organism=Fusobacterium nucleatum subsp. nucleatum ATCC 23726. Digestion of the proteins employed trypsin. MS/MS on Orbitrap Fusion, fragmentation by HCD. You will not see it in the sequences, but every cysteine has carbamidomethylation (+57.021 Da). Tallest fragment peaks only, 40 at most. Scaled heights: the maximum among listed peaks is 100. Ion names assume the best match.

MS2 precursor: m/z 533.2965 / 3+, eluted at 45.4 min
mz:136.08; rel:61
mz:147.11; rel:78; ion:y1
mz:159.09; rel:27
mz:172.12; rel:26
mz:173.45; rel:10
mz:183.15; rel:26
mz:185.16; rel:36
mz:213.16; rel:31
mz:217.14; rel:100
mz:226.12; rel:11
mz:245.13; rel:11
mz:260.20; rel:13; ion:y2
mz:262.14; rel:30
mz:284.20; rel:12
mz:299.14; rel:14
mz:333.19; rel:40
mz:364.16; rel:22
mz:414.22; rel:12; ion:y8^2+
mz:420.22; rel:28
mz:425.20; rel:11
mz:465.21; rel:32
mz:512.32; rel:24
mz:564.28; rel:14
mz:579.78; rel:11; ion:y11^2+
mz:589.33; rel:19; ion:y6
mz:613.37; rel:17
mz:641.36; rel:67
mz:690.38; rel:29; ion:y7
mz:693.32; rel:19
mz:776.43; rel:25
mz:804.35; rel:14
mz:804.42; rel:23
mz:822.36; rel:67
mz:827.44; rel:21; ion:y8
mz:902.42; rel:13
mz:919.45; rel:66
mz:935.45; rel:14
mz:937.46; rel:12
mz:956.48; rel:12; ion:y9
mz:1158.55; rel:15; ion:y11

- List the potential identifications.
  KVIVAMEHTSNGAIK
Confidence: 0.99
Another precursor seems to contribute: MIEEVTGCK [z=2] - b2 245.13, y3 364.16, y4 465.21, y5 564.28, y6 693.32, y7 822.36, y8 935.45